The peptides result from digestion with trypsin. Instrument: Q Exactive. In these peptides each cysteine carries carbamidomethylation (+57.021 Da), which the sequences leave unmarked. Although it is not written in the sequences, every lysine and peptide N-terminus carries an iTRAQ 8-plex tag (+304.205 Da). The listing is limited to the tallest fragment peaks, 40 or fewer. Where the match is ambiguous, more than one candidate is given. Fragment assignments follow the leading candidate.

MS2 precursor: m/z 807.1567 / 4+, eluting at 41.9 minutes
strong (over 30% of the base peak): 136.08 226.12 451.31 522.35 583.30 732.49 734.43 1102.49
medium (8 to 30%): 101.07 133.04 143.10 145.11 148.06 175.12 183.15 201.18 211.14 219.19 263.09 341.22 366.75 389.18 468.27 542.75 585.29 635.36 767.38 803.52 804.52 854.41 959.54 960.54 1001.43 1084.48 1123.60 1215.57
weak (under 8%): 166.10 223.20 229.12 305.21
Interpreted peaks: 451.31 [y1] | 522.35 [y2] | 732.49 [y4] | 366.75 [y4^2] | 803.52 [y5] | 468.27 [b1] | 583.30 [b2] | 767.38 [b4] | 854.41 [b5] | 1102.49 [b7] | 1215.57 [b8] | 1084.48 [b7-18] | 183.15 [int. PL-28] | 211.14 [int. PL] | 133.04 [imm(C(cam))] | 136.08 [imm(Y)] | 305.21 [intact tag]
Interpretation: YDPSSM[Oxidation]TIVSNASCTTNCLAPLAK
P(correct): 0.90
Mods: oxidation on M6
Monoisotopic mass: 3224.5977 Da
Explained intensity: 59%
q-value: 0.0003